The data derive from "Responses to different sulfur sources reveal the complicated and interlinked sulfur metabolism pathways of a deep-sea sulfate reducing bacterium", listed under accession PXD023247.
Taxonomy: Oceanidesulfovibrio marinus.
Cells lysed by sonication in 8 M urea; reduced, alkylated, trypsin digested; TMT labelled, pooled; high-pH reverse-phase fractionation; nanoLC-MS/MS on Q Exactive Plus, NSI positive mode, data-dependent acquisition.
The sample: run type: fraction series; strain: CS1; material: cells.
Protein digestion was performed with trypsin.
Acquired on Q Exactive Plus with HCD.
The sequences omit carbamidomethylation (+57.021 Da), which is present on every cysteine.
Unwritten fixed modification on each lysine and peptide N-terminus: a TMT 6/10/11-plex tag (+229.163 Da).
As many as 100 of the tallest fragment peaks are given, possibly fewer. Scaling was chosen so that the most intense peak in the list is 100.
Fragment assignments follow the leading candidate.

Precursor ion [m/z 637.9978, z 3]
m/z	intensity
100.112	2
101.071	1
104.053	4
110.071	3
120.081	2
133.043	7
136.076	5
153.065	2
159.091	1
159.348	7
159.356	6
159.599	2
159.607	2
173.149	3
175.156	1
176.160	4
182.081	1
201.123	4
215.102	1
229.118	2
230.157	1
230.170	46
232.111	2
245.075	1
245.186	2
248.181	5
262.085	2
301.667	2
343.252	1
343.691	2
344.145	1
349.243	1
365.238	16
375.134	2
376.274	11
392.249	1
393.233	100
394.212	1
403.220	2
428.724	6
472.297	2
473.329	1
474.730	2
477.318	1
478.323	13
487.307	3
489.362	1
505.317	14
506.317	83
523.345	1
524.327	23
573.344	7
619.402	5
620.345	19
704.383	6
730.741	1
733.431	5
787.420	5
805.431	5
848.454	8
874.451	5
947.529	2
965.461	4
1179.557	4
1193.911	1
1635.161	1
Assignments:
376.27,y1
505.32,y2
620.35,y3
733.43,y4
848.45,y5
947.53,y6
343.25,b1
472.30,b2
573.34,b3
704.38,b4
805.43,b5
965.46,b6
1179.56,b8
487.31,y2-H2O
301.67,y3-H2O²⁺
787.42,b5-H2O
344.15,int. DLD
375.13,int. CVD
104.05,imm. M
133.04,imm. C(cam)
230.17,cleaved tag
Proposed peptides:
1. LETMTCVDLDEK [99%]
Molecular formula: C75[13C]8H140N16[15N]2O28S2; Theoretical neutral mass: 1910.9735 Da; Precursor mass error: -1.0 ppm; Bond coverage: 11 of 11; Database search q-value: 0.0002; From protein: NADH-quinone oxidoreductase subunit C (DQK91_08935, A0A6P1ZKU9)